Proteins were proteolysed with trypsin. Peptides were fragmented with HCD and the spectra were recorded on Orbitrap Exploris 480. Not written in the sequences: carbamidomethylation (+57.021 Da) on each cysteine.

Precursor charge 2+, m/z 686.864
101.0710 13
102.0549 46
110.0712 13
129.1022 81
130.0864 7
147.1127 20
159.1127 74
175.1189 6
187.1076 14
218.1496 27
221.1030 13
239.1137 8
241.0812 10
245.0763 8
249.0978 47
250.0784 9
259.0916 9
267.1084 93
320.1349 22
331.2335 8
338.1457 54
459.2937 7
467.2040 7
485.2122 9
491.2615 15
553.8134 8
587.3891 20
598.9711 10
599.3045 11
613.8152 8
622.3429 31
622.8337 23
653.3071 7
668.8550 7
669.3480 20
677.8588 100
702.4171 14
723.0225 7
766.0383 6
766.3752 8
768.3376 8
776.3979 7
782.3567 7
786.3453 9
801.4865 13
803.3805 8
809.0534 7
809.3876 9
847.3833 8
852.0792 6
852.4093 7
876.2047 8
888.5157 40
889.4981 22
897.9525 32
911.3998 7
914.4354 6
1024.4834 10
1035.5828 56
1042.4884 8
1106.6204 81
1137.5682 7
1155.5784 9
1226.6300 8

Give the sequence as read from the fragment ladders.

Precursor: m/z 686.864; charge: 2+; neutral mass: 1371.713 Da.

With water plus a proton (19.018) as the starting point, the y ladder from the C-terminus reads:
y1 147.1127: +128.0949 = K
y2 218.1496: +71.0369 = A
y3 331.2335: +113.0839 = L/I
y4 459.2937: +128.0602 = Q
y5 587.3891: +128.0954 = K
y6 702.4171: +115.0280 = D
y7 801.4865: +99.0694 = V
y8 888.5157: +87.0292 = S
y9 1035.5828: +147.0671 = F
y10 1106.6204: +71.0376 = A
Remaining mass between the last y ion and MH+: 266.10 = a gap (could be E + H, in either order)

b ladder (N-terminus first), start = proton (1.007):
b2 267.1084: +266.1011 = a gap (could be E + H, in either order)
b3 338.1457: +71.0373 = A
b4 485.2122: +147.0665 = F
b? 786.3453: +301.1331 = a stretch that the mass alone does not identify
b? 914.4354: +128.0901 = K
b? 1042.4884: +128.0530 = Q
b? 1155.5784: +113.0900 = L/I
Between the last b ion and the whole peptide (MH+ - H2O): 199.13 = a gap (could be A + K, in either order)

What the steps support is <266.1011>AFSVDKQLAK; they leave the rest open. I and L are not distinguished.

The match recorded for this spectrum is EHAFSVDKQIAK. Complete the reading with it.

266.1011 = EH (calculated 266.102)
Calculated mass 1371.715 Da; observed 1371.713 Da.

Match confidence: high, 99%
Fragment annotation:
ion	m/z
Q immonium	101.0710
a(1)	102.0549
H immonium	110.0712
y(1)-H2O	129.1022
y(1)-NH3	130.0864
y(1)	147.1127
internal-SV-CO	159.1127
internal-SV	187.1076
y(2)	218.1496
a(2)	239.1137
b(2)-H2O	249.0978
b(2)	267.1084
b(3)-H2O	320.1349
y(3)	331.2335
b(3)	338.1457
y(4)	459.2937
b(4)-H2O	467.2040
b(4)	485.2122
y(10)++	553.8134
y(5)	587.3891
b(11)++	613.8152
y(11)++	622.3429
b(6)-H2O	653.3071
prec-H2O++	677.8588
y(6)	702.4171
b(7)-H2O	768.3376
b(7)	786.3453
y(7)	801.4865
y(8)	888.5157
b(8)	914.4354
b(9)-H2O	1024.4834
y(9)	1035.5828
b(9)	1042.4884
y(10)	1106.6204
b(10)-H2O	1137.5682
b(10)	1155.5784